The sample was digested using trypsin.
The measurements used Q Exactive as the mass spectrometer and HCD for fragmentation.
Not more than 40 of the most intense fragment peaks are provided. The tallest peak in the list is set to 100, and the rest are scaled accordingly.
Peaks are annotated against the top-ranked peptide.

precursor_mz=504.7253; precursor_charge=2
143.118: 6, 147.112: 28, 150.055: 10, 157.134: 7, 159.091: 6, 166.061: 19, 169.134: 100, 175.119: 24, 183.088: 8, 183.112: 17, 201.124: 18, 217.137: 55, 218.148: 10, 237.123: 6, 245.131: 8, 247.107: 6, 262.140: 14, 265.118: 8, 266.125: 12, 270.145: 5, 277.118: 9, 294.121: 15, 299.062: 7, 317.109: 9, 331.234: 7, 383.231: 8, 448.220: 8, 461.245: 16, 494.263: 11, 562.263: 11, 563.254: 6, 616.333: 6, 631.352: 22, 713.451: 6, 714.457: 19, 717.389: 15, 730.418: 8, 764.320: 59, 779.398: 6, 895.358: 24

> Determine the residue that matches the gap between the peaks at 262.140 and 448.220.
gap=186.080; residue=tryptophan (W); residue mass=186.079

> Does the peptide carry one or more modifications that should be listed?
Nope.

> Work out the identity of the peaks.
147.112 y1, 262.140 y2, 448.220 y3, 562.263 y4, 764.320 y6, 895.358 y7, 245.131 b2, 217.137 a2, 317.109 int SDN, 159.091 Imm-W

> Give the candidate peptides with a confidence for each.
LMSDNWDK
Estimated confidence: 0.99

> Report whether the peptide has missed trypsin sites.
Zero.

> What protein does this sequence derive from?
Sulfotransferase 1C1 (Sult1c1, P50237), residues 31 to 38; the same sequence is also encoded elsewhere (other genes: 1).